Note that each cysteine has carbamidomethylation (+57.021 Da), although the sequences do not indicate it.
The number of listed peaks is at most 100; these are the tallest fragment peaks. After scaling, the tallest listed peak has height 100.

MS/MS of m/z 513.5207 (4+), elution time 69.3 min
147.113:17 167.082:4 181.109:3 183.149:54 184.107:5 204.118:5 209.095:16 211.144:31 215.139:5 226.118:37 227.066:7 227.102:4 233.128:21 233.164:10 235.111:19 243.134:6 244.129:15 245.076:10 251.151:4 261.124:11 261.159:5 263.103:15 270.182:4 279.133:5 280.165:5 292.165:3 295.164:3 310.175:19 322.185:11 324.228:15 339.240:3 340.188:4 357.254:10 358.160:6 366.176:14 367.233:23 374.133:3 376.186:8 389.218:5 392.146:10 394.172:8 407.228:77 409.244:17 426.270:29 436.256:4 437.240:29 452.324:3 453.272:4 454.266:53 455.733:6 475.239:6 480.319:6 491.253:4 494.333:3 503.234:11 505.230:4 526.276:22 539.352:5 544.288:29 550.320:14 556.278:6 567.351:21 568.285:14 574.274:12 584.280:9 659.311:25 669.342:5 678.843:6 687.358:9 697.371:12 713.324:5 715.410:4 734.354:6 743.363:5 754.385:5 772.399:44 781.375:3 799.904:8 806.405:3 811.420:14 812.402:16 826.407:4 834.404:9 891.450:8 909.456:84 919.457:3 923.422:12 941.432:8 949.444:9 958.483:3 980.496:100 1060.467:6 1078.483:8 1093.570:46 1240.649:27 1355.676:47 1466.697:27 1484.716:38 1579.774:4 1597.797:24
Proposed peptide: DKPILEDFLAHIDHPYK, probability 99%
PTMs: none
Molecular formula: C96H143N23O27
Monoisotopic mass: 2050.0524 Da
Mass error: +0.6 ppm
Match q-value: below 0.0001
Species: Sordaria macrospora
Neutral mass: 2050.054 Da
Order not shown by the fragments: D1-K2, P3-I4
Peak assignments:
y8+	980.496
y7+	909.456
y3+	407.228
internal-PI-CO	183.149
b4+	454.266
y11+	1355.676
y9+	1093.570
y6+	772.399
y12+	1484.716
b2-H2O+	226.118
internal-PI	211.144
y4+	544.288
a4+	426.270
b4-NH3+	437.240
y12-H2O+	1466.697
y10+	1240.649
y5+	659.311
y13+	1597.797
y4-H2O+	526.276
internal-PY-CO	233.128
b5+	567.351
y2+	310.175
y1+	147.113
b2+	244.129
internal-DF	263.103
internal-PIL	324.228
b5-NH3+	550.320
internal-HID	366.176
b7+	811.420
internal-PY	261.124
internal-HIDH	503.234
internal-LAH	322.185
internal-ED	245.076
internal-FL-CO	233.164
internal-EDF	392.146
y7-H2O+	891.450
internal-DFL	376.186
internal-ED-H2O	227.066
internal-LE	243.134
internal-LED	358.160
y12-NH3++	734.354
internal-FL	261.159
a5+	539.352
y3++	204.118
y3-H2O+	389.218
y11-H2O++	669.342
internal-LE-CO	215.139
b13++	754.385
b4-H2O+	436.256
b6-NH3++	340.188
internal-PILE	453.272
b2-NH3+	227.102
internal-LEDF	505.230
y13-H2O+	1579.774
internal-HI	251.151
b8+	958.483
y2-H2O+	292.165
internal-KPI	339.240
internal-KPIL	452.324
internal-EDF-H2O	374.133

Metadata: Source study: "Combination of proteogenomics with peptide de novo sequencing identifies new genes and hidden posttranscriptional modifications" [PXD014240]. The sample derives from Sordaria macrospora. Sample conditions: strain: R19027 (wild type); genotype: wild type; genome: PRJNA391581; material: mycelium; time: 7 days; medium: BMM liquid medium; method: trypsin digestion, pH 8. Protease for the digest: trypsin.